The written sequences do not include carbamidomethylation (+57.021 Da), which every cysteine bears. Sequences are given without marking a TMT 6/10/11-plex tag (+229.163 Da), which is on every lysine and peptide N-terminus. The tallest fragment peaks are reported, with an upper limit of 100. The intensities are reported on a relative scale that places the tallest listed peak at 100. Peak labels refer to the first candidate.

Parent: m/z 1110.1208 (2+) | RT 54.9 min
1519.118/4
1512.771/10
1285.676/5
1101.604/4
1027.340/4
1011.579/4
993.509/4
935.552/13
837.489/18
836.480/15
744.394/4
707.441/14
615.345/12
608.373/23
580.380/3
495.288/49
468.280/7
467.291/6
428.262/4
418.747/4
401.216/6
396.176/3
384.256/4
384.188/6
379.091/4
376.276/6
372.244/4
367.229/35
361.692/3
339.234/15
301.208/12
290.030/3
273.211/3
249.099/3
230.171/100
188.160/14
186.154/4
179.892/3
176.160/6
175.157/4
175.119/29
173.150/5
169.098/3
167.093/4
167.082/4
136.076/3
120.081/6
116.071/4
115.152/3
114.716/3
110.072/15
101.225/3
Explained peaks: 175.119 y1 +R, 401.216 y3 +PE, 615.345 y5 +TL, 744.394 y6 +E, 367.229 b1 +H, 495.288 b2 +Q, 608.373 b3 +L, 707.441 b4 +V, 836.480 b5 +E, 935.552 b6 +V, 384.188 y3-NH3, 339.234 a1, 467.291 a2, 580.380 a3, 1101.604 prec-NH3++, 110.072 Imm-H, 230.171 tag ion
Peptide matches:
1. HQLVEVIGQLEETLPER, probability 99%
Intensity explained: 66%; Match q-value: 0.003; Species: Mus musculus; Order not fixed by the main ion series: I7-E11, T13-L14, P15-E16

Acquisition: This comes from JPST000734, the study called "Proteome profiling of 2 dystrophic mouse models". The sample originates from Mus musculus. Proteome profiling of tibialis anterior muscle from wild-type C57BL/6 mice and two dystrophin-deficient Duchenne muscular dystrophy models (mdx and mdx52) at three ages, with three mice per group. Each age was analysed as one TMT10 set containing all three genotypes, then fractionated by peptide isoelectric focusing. Sample details: strain: C57BL/6 background; material: tibialis anterior muscle; health: mixed: healthy and Duchenne muscular dystrophy models; time: 80 weeks of age; multiplexed genotypes: wild type, mdx, mdx52 (3 mice each); fraction: IEF fraction 54. Enzymatic digestion was performed using trypsin. Spectra were recorded on Q Exactive using HCD fragmentation.